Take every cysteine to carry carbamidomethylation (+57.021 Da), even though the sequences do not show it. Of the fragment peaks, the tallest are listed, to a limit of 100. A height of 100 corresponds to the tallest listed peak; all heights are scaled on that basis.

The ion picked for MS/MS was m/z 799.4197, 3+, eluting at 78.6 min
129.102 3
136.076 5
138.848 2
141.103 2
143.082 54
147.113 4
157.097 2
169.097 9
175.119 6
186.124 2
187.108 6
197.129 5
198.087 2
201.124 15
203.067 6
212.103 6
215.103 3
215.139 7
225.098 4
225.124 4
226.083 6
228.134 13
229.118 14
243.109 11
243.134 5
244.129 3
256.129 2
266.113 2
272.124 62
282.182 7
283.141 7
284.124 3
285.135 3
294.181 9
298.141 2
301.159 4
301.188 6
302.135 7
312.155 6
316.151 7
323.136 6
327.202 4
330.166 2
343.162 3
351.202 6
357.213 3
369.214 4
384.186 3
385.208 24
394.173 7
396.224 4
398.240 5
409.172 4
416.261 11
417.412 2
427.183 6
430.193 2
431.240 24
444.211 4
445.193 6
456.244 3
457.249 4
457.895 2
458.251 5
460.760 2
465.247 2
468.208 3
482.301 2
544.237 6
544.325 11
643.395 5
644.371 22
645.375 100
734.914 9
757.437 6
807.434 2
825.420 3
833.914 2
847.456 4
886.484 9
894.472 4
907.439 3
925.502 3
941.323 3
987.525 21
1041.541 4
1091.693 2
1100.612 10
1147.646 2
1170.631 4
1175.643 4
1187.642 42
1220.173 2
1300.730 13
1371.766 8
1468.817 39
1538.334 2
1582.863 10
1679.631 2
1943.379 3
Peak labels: 147.113 y1, 294.181 y2, 431.240 y3, 544.325 y4, 643.395 y5, 757.437 y6, 886.484 y7, 987.525 y8, 1100.612 y9, 1187.642 y10, 1300.730 y11, 1371.766 y12, 1468.817 y13, 734.914 y13++, 1582.863 y14, 143.082 b1, 272.124 b2, 385.208 b3, 129.102 y1-H2O, 847.456 y15-NH3++, 244.129 a2, 357.213 a3, 141.103 internal PA-CO, 169.097 internal PA, 187.108 internal DV-CO, 197.129 internal IT-H2O, 201.124 internal LS, 203.067 internal SD, 212.103 internal NP, 215.103 internal DV, 215.139 internal IT, 225.124 internal EL-H2O, 228.134 internal VQ, 243.109 internal QN, 243.134 internal EL, 282.182 internal PAI, 283.141 internal NPA, 284.124 internal SDV-H2O, 285.135 internal HF, 298.141 internal LSD-H2O, 302.135 internal SDV, 312.155 internal ELS-H2O, 316.151 internal LSD, 327.202 internal NVL, 330.166 internal ELS, 343.162 internal DVQ, 369.214 internal PAIS, 396.224 internal NPAI, 430.193 internal SDVQ, 444.211 internal TENV, 445.193 internal ELSD, 456.244 internal ENVL, 482.301 internal PAISI
Suggested sequence: [Carbamyl]-VELSDVQNPAISITENVLHFK - 99%
PTMs: carbamylation on the N-terminus
Calculated monoisotopic mass: 2395.2383 Da
Error: -0.4 ppm
Protein match: Very-long-chain (3R)-3-hydroxyacyl-CoA dehydratase 3 (HACD3, Q9P035)
Protein positions: 23-43
Stretches of unproven order: S4-Q7

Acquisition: The sample comes from Homo sapiens. The sample: clinical group: histologically normal; time: adult; material: CD4+ T cells; extract: basic reversed-phase peptide fractionation; method: basic reversed-phase fractionation, LTQ Orbitrap Elite; fraction: 15. The proteins had been digested by trypsin. Ion dissociation was performed by HCD.